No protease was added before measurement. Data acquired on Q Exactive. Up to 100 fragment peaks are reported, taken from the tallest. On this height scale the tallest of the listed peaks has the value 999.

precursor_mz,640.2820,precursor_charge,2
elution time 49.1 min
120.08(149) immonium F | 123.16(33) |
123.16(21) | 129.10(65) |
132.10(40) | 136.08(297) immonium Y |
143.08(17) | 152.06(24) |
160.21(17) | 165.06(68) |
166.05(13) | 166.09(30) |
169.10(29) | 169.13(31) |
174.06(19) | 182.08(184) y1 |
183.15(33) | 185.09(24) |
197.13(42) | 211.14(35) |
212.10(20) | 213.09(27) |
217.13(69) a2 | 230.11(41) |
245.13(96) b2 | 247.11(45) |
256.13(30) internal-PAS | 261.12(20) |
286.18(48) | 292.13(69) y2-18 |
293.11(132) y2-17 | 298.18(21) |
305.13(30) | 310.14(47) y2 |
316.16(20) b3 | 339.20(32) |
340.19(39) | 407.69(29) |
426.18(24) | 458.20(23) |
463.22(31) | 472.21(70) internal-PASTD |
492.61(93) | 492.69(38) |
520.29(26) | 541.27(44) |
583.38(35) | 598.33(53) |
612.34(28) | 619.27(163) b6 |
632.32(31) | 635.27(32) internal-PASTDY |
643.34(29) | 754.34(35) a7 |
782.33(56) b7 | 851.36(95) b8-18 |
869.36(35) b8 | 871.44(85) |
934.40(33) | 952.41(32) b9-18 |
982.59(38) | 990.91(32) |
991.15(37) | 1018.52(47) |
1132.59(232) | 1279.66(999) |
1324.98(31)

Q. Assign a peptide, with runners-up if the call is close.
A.
* FPASTDYSTQY, 99%